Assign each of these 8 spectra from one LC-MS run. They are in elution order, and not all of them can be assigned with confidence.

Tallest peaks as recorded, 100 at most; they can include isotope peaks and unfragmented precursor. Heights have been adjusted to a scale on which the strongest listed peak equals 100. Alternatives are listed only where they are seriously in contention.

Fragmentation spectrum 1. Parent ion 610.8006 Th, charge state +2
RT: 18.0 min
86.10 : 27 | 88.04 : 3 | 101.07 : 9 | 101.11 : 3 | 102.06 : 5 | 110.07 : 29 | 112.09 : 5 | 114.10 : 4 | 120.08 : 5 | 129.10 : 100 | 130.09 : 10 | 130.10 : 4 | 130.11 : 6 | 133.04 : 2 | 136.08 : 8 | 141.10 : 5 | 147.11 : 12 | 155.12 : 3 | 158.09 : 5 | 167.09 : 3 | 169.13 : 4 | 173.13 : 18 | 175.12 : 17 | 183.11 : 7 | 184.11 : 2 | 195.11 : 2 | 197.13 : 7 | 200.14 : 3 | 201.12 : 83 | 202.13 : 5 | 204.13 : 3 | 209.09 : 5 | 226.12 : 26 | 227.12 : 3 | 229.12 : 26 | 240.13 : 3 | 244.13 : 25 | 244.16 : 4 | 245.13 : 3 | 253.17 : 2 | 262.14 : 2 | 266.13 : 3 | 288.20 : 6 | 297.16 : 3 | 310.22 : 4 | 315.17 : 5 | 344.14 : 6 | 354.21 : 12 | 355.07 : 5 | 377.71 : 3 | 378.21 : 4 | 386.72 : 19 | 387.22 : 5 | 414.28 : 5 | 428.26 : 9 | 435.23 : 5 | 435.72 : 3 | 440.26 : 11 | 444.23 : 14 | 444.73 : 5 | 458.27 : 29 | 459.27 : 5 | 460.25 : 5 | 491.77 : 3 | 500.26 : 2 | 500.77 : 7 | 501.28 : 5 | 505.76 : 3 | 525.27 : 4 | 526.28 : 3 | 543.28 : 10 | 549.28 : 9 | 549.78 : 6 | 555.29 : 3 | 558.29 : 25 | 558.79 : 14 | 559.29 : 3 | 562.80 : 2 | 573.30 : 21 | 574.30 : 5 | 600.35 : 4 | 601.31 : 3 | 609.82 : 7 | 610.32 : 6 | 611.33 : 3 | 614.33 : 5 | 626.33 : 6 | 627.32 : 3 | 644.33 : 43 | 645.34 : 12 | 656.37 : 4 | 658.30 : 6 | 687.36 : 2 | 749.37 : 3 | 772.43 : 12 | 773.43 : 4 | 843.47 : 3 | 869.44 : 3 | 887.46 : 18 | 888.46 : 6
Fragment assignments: 175.12 is y1 | 288.20 is y2 | 229.12 is b2 | 344.14 is b3 | 543.28 is b5 | 658.30 is b6 | 158.09 is y1-NH3 | 525.27 is b5-H2O | 88.04 is a1 | 201.12 is a2 | 315.17 is int. DKA | 86.10 is immonium L/I | 101.11 is immonium K | 112.09 is immonium R-NH3 | 202.13 is a2 iso1
Possible identities: {"DLDKADSM(cam)IR": "70%"}

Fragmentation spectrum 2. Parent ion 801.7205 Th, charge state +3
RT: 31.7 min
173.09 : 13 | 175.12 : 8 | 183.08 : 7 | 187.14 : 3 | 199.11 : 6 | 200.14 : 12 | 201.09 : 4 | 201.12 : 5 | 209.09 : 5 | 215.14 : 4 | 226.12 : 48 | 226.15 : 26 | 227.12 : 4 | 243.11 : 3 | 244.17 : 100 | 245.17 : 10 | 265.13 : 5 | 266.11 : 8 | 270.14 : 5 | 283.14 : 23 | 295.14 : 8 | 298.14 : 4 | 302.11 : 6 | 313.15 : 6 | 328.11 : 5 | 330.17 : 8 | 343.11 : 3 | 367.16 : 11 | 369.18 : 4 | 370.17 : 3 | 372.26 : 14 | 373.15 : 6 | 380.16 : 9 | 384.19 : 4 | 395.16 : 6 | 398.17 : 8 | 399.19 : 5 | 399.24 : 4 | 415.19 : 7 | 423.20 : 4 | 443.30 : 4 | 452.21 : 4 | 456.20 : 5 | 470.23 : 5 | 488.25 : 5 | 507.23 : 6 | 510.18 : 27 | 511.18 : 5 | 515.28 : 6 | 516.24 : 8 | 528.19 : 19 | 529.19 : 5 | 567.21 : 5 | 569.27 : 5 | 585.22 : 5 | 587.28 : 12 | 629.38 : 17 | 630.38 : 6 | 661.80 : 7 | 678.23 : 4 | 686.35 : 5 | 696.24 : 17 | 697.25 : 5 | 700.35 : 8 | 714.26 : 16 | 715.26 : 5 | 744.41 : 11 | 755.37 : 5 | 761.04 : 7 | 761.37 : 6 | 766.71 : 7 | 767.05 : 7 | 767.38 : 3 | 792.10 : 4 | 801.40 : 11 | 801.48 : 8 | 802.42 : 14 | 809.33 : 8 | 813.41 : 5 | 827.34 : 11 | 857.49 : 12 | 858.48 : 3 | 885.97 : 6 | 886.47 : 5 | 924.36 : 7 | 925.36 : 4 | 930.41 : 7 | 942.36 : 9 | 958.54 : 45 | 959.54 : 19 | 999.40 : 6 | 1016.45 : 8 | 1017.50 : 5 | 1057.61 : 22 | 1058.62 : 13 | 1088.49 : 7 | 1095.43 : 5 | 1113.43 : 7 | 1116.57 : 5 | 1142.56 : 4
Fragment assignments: 244.17 is y2 | 372.26 is y3 | 443.30 is y4 | 629.38 is y5 | 744.41 is y6 | 857.49 is y7 | 958.54 is y8 | 1057.61 is y9 | 885.97 is y16^2 | 201.09 is b2 | 1016.45 is b18^2 | 226.15 is y2-H2O | 183.08 is b2-H2O | 173.09 is a2 | 330.17 is int. TLD | 373.15 is int. DWA | 399.24 is int. GNKV | 415.19 is int. DGNK | 516.24 is int. TLDW | 245.17 is y2 iso1 | 630.38 is y5 iso1 | 886.47 is y16^2 iso1 | 959.54 is y8 iso1 | 1058.62 is y9 iso1
Possible identities: {"EAM(cam)EDGEIDGNKVTLDWAKPK": "20%", "EAMEDGEIDGNK(cam)VTLDWAKPK": "20%", "EAME(cam)DGEIDGNKVTLDWAKPK": "10%", "EAMED(cam)GEIDGNKVTLDWAKPK": "10%"}

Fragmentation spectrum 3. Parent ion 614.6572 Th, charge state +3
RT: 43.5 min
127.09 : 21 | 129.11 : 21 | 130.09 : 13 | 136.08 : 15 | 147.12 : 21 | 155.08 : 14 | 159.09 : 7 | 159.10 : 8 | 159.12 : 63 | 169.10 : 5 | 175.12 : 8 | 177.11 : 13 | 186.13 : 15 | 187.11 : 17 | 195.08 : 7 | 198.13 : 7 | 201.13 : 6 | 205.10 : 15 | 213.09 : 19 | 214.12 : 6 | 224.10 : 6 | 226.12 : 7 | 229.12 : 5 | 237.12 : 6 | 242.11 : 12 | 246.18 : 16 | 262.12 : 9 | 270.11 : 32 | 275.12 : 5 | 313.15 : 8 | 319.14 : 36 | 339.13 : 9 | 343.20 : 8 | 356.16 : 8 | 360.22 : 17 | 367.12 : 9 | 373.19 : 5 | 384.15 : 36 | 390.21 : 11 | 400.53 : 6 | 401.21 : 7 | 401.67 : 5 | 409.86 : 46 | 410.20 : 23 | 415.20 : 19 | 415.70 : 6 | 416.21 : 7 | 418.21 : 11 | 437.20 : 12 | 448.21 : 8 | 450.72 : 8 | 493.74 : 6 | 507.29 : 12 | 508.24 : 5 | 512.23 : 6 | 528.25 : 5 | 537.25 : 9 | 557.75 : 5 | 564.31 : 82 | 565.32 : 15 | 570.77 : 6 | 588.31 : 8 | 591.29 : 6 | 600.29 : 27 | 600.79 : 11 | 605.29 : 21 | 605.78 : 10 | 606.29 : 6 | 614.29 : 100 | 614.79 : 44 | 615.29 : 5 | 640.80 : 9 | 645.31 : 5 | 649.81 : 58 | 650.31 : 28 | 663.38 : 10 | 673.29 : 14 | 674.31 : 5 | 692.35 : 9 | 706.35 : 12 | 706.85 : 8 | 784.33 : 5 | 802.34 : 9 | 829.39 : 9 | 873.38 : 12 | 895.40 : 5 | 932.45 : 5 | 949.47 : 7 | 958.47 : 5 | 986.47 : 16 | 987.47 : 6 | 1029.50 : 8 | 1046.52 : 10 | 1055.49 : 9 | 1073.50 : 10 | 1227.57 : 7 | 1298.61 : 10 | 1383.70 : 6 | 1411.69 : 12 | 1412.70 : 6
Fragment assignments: none
Possible identities: unassigned

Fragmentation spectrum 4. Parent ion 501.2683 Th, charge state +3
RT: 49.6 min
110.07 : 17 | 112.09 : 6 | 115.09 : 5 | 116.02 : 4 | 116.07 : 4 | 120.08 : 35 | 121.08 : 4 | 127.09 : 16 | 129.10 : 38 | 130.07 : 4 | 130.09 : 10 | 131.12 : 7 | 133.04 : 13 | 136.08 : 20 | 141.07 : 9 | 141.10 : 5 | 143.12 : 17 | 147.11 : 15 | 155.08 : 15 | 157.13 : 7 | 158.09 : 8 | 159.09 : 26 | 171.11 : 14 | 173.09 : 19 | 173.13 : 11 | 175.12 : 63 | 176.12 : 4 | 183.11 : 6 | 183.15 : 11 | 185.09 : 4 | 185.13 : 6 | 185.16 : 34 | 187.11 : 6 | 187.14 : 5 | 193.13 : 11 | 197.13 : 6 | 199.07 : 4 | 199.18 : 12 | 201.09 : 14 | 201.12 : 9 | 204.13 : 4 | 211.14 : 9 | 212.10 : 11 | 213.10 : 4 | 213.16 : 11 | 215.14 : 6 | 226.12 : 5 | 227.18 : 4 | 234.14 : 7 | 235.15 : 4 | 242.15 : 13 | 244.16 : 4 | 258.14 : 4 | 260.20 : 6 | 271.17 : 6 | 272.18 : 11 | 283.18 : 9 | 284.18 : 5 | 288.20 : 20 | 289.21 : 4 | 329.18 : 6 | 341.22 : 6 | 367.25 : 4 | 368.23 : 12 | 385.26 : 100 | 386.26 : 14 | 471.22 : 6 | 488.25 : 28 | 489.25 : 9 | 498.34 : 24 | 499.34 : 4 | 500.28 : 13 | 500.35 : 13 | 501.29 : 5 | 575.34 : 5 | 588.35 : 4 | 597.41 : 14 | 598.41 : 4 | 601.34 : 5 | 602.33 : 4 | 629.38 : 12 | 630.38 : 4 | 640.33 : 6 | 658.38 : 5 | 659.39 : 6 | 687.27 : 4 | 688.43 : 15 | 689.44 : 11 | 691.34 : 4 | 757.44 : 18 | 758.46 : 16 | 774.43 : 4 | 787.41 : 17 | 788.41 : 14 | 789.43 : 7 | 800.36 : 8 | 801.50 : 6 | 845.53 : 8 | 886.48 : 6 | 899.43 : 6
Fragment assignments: 175.12 is y1 | 288.20 is y2 | 385.26 is y3 | 193.13 is y3^2 | 498.34 is y4 | 597.41 is y5 | 757.44 is y6 | 171.11 is b1 | 341.22 is b3 | 158.09 is y1-NH3 | 271.17 is y2-NH3 | 367.25 is y3-H2O | 368.23 is y3-NH3 | 143.12 is a1 | 112.09 is immonium R-NH3 | 133.04 is immonium C(cam) | 176.12 is y1 iso1 | 289.21 is y2 iso1 | 386.26 is y3 iso1 | 499.34 is y4 iso1 | 598.41 is y5 iso1
Possible identities: {"(cam)-LGIGMDTC(cam)VIPLR": "85%"}

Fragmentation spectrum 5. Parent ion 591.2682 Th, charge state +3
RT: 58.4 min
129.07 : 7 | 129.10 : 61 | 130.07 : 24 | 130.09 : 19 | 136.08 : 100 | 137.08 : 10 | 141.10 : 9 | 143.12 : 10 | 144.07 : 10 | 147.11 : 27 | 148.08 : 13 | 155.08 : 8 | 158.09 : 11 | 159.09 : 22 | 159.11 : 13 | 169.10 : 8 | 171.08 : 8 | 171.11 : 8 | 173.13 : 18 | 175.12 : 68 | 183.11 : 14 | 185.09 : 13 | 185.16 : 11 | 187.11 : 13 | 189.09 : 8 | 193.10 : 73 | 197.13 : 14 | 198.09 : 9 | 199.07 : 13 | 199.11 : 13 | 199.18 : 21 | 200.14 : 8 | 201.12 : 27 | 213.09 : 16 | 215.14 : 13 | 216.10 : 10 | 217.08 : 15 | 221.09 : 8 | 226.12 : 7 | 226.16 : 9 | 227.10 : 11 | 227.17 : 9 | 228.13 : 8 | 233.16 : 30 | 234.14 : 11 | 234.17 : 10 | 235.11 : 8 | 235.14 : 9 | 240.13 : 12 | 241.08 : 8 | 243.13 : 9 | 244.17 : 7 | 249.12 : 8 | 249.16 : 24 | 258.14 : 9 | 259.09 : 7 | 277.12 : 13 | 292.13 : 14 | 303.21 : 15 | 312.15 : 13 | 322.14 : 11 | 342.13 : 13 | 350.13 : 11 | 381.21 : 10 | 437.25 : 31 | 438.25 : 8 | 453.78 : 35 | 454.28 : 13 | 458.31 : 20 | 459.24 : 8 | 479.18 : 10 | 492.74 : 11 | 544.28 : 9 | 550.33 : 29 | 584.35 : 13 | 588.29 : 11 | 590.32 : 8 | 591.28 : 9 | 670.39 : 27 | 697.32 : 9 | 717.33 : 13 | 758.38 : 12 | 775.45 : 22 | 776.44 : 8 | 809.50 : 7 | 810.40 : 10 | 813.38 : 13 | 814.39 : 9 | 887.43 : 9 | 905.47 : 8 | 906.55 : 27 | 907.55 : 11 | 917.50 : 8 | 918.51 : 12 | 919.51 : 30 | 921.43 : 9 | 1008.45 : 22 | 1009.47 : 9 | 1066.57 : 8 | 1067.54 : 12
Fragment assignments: 175.12 is y1 | 459.24 is y3 | 588.29 is y4 | 717.33 is y5 | 921.43 is y7 | 1008.45 is y8 | 221.09 is b1 | 350.13 is b2 | 479.18 is b3 | 158.09 is y1-NH3 | 193.10 is a1 | 322.14 is a2 | 292.13 is int. SGF | 136.08 is immonium Y | 137.08 is immonium Y iso1
Possible identities: {"(cam)-YEEVSVSGFEEFHR": "75%"}

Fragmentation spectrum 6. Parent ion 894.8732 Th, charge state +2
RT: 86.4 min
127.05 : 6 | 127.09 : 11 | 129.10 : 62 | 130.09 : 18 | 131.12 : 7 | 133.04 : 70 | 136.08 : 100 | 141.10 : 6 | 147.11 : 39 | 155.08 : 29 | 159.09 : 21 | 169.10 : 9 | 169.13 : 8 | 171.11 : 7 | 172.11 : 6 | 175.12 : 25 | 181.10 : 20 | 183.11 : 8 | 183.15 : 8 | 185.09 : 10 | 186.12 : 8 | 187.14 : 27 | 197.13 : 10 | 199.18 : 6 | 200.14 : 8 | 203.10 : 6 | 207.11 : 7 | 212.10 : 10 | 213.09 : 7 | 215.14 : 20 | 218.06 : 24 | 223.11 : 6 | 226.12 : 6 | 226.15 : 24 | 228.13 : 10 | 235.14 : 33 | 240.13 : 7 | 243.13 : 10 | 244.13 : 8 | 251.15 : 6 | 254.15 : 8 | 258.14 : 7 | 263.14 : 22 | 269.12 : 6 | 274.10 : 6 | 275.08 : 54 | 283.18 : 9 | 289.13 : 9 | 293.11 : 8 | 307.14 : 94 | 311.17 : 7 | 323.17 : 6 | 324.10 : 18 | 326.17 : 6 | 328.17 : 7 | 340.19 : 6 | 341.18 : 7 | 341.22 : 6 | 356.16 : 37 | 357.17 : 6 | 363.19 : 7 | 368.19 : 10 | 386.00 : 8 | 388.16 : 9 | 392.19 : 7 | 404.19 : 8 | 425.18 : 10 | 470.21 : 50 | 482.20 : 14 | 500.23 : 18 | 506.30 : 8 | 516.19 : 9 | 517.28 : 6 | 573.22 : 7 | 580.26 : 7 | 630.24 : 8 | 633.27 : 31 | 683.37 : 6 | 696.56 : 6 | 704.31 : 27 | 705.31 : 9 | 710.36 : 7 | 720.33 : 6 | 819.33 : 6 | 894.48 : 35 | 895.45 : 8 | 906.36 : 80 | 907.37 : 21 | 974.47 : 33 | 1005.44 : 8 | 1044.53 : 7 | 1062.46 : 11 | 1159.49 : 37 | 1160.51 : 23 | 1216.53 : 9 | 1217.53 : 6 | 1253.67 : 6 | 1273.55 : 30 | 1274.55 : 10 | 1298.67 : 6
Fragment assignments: 147.11 is y1 | 307.14 is y2 | 470.21 is y3 | 633.27 is y4 | 704.31 is y5 | 819.33 is y6 | 906.36 is y7 | 1005.44 is y8 | 1062.46 is y9 | 1159.49 is y10 | 580.26 is y10^2 | 1216.53 is y11 | 1273.55 is y12 | 356.16 is b3 | 516.19 is b4 | 573.22 is b5 | 630.24 is b6 | 129.10 is y1-H2O | 130.09 is y1-NH3 | 289.13 is y2-H2O | 328.17 is a3 | 212.10 is int. GGP | 226.12 is int. GVS-H2O | 244.13 is int. GVS | 254.15 is int. PGV | 269.12 is int. GGPG | 275.08 is int. C(cam)GG | 311.17 is int. GPGV | 341.18 is int. PGVS | 388.16 is int. IC(cam)GG | 133.04 is immonium C(cam) | 136.08 is immonium Y | 705.31 is y5 iso1 | 907.37 is y7 iso1 | 1217.53 is y11 iso1 | 1274.55 is y12 iso1
Possible identities: {"C(pyrocam)VIC(cam)GGPGVSDAYYC(cam)K": "70%"}

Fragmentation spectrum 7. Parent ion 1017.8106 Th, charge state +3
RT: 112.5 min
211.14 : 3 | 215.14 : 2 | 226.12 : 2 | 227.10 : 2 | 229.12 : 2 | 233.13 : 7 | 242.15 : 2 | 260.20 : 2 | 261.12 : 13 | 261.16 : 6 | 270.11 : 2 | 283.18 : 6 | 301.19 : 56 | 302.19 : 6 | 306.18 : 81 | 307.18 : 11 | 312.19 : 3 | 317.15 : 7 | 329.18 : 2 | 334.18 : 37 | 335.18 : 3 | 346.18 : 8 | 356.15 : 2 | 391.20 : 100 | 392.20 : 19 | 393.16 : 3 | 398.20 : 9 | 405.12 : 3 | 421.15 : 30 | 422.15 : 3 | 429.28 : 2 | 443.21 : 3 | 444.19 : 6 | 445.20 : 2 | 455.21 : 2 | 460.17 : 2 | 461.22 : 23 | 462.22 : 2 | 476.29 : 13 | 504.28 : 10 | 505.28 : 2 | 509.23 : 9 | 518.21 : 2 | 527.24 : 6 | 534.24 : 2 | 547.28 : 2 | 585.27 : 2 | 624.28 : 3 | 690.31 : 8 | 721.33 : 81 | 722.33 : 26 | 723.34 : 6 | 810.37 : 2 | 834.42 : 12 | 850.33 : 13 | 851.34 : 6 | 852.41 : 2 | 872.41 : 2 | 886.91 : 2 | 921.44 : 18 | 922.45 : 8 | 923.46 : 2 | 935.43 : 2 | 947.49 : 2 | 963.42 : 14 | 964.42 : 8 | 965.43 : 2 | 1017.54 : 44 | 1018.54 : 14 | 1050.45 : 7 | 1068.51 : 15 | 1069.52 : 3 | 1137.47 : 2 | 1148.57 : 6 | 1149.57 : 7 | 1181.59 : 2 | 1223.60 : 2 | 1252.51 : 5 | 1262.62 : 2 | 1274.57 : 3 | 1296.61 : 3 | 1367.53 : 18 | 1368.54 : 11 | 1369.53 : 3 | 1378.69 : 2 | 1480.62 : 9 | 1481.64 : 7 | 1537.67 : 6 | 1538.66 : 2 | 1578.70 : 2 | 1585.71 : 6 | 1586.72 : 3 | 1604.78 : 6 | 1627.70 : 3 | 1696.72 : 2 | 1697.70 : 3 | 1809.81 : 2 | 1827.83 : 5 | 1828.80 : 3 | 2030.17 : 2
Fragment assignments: 301.19 is y3 | 461.22 is y4 | 624.28 is y5 | 721.33 is y6 | 834.42 is y7 | 921.44 is y8 | 1068.51 is y9 | 1585.71 is y14 | 1274.57 is y22^2 | 334.18 is b2 | 391.20 is b3 | 504.28 is b4 | 283.18 is y3-H2O | 444.19 is y4-NH3 | 306.18 is a2 | 476.29 is a4 | 211.14 is int. IP | 229.12 is int. DL | 233.13 is int. PY-CO | 261.12 is int. PY | 261.16 is int. LF | 270.11 is int. PGD | 398.20 is int. PGDK | 405.12 is int. SSDD | 421.15 is int. PYC(cam) | 527.24 is int. PGDKE | 534.24 is int. LPYC(cam) | 690.31 is int. PGDKEY | 302.19 is y3 iso1 | 307.18 is a2 iso1 | 335.18 is b2 iso1 | 392.20 is b3 iso1 | 422.15 is int. PYC(cam) iso1 | 445.20 is y4-NH3 iso1 | 462.22 is y4 iso1 | 722.33 is y6 iso1 | 723.34 is y6 iso2 | 922.45 is y8 iso1 | 923.46 is y8 iso2 | 1069.52 is y9 iso1 | 1586.72 is y14 iso1
Possible identities: {"(cam)-YLGIPGDKEYC(cam)ISSDDLFSLPYC(cam)PGK": "70%"}

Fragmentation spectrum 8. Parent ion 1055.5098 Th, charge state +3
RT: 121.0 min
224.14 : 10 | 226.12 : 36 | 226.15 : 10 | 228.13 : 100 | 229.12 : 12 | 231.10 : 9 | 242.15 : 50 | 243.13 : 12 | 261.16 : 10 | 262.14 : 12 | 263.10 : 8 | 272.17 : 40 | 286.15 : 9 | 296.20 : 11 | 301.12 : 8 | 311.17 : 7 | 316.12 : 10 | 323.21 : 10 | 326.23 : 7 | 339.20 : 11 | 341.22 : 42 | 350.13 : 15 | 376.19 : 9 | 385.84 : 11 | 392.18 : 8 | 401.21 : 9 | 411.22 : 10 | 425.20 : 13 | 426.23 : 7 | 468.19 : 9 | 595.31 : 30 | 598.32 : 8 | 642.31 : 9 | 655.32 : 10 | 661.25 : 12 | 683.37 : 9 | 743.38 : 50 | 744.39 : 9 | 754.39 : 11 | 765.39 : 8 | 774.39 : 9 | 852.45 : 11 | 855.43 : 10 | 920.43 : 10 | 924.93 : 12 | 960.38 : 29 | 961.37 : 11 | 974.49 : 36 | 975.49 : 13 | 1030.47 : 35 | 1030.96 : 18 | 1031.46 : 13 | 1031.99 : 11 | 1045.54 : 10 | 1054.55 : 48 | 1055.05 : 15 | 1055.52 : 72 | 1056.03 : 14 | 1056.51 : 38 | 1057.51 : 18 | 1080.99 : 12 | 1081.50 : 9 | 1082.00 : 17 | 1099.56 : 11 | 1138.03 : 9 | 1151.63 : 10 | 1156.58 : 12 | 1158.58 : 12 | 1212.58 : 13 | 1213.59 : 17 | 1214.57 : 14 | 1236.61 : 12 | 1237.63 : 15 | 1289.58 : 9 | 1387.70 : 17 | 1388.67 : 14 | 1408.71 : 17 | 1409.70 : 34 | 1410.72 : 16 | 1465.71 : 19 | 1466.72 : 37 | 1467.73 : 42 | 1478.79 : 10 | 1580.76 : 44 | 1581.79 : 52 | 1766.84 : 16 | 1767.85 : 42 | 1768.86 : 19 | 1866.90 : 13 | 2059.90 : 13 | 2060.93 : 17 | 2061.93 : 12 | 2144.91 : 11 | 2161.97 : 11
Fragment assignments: 262.14 is y2 | 425.20 is y3 | 595.31 is y5 | 1236.61 is y10 | 2059.90 is y16 | 1030.47 is y16^2 | 1080.99 is y17^2 | 228.13 is b2 | 341.22 is b3 | 323.21 is b3-H2O | 411.22 is b4-NH3 | 350.13 is int. SDF | 376.19 is int. DFL | 1030.96 is y16^2 iso1 | 1237.63 is y10 iso1
Possible identities: {"INLSSDFLITPDFYWDRENLEGLYDK selected as M+1": "65%"}

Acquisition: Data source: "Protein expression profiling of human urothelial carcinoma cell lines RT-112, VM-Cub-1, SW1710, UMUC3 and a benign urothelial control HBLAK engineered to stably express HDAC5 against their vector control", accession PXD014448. Sample: Homo sapiens. Peptides were produced with trypsin as the protease. Run on Q Exactive, fragmented with HCD.